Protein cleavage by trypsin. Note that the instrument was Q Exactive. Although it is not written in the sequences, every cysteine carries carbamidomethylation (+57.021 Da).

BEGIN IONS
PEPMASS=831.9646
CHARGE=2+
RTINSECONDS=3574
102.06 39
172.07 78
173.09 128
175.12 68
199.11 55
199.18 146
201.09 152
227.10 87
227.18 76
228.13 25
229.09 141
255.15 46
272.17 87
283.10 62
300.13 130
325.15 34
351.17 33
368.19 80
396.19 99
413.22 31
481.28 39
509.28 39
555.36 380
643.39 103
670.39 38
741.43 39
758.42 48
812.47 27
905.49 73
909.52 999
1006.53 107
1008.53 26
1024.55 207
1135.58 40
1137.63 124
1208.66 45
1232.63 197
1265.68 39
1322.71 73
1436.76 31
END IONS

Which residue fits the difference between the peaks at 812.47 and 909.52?
The step is 97.05; proline (P) has residue mass 97.05 and matches it.

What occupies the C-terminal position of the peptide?
R (arginine).

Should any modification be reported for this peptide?
No, none to report.

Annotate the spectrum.
y1 +R (175.12) | y2 +P (272.17) | y5 +GLL (555.36) | y6 +D (670.39) | y7 +A (741.43) | y8 +A (812.47) | y9 +P (909.52) | y10 +D (1024.55) | y11 +I (1137.63) | y12 +A (1208.66) | y13 +G (1265.68) | y14 +G (1322.71) | y15 +N (1436.76) | b2 +IL (227.18) | y2-NH3 (255.15) | y10-H2O (1006.53) | b6-NH3 (509.28) | a2 (199.18) | int NG (172.07) | int LN (228.13) | int NGG (229.09) | int NGGA (300.13)

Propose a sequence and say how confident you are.
ILNGGAIDPAADGLLPR
Assignment confidence: 99%
Close rivals: n/a
Probably mixed in: AEIDPETFDQLNIR/2 at m/z 830.91, with b2 (201.09) | y5 (643.39) | y6 (758.42) | y7 (905.49) | y9 (1135.58) | y10 (1232.63)